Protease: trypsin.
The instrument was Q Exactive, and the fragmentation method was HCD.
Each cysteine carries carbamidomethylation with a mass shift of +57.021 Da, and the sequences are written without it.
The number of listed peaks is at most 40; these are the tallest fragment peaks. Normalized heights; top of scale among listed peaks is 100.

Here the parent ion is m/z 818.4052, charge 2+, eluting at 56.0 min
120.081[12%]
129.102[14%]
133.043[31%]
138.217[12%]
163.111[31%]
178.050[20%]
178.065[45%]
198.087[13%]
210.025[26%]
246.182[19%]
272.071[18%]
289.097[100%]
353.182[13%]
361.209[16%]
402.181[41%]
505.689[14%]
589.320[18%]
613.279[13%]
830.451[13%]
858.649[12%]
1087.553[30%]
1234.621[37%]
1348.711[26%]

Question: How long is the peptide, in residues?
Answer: Number of residues: 13.

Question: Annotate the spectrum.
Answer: 246.182 (y2+ +VK), 361.209 (y3+ +D), 589.320 (y5+ +DL), 1234.621 (y10+), 289.097 (b2+ +CQ), 402.181 (b3+ +L), 129.102 (y1-H2O+), 272.071 (b2-NH3+), 133.043 (a1+), 120.081 (imm F)

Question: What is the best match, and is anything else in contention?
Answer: CQLFEQLQDLDVK (very high)

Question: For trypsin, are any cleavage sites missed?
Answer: There are none.